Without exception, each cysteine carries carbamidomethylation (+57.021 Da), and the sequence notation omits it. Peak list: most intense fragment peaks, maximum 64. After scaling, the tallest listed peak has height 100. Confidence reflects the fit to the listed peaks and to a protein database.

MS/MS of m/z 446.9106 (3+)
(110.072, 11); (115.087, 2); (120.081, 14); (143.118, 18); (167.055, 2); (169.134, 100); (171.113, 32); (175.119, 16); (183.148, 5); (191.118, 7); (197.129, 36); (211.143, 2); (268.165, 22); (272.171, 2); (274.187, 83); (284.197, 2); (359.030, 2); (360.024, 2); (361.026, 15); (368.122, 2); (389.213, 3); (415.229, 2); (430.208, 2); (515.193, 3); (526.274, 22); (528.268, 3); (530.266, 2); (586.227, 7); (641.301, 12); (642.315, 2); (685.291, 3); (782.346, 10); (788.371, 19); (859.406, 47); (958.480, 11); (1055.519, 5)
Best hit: LGLPVAFDHDVR
Confidence in the match: 99%
Formula: C61H95N17O17
Monoisotopic mass: 1337.7092 Da
Bonds covered: 10 of 11
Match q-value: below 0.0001
Peak labels:
ion	m/z
imm(H)	110.07
imm(F)	120.08
a(2)	143.12
int(PV-CO)	169.13
b(2)	171.11
y(1)	175.12
int(LP-CO)	183.15
int(PV)	197.13
int(LP)	211.14
int(GLP)	268.17
y(2)	274.19
b(3)	284.20
int(DHD)	368.12
y(3)	389.21
y(7) 2+	430.21
int(FDHD)	515.19
y(4)	526.27
y(9) 2+	528.27
y(5)	641.30
y(6)	788.37
y(7)	859.41
y(8)	958.48
y(9)	1055.52

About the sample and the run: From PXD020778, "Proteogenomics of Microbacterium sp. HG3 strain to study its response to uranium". Biological source: Microbacterium sp. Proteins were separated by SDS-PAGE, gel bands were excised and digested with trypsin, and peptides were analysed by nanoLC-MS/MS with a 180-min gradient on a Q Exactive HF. Conditions of this sample: strain: HG3. The proteins were cleaved with trypsin. MS used: Q Exactive HF.